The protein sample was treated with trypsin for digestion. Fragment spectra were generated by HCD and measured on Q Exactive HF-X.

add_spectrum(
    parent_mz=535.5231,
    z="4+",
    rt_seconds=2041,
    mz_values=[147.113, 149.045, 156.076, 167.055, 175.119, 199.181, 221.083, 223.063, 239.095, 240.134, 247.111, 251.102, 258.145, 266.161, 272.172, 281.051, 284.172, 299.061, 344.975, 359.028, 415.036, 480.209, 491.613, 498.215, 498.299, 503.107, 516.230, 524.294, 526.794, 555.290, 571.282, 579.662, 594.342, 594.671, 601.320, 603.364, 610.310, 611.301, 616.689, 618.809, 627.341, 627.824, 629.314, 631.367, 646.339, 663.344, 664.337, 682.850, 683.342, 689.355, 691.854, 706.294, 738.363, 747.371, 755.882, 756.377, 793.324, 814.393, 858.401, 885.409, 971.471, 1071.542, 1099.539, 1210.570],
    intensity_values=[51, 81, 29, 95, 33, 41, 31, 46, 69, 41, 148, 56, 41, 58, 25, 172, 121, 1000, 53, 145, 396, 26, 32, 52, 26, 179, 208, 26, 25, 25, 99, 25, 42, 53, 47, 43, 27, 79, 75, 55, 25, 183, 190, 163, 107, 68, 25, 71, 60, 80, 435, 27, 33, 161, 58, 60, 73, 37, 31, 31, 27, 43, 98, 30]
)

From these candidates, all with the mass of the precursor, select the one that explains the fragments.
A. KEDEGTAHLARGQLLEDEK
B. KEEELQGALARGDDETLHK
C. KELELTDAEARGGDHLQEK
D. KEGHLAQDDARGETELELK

Option B. The counts of b and y ions that match are 2 for A, 13 for B, 2 for C and 4 for D.

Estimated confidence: 99%
Assigned peaks: 147.113: y1+ | 240.134: b2-H2O+ | 258.145: b2+ | 266.161: y2-H2O+ | 284.172: y2+ | 498.215: b4-H2O+ | 498.299: y4+ | 516.230: b4+ | 571.282: y10++ | 601.320: a5+ | 611.301: b5-H2O+ | 627.341: y5+ | 627.824: y11++ | 629.314: b5+ | 663.344: y12++ | 682.850: y13-H2O++ | 683.342: y13-NH3++ | 691.854: y13++ | 747.371: y14-NH3++ | 755.882: y14++ | 756.377: y14++ iso1 | 814.393: b7+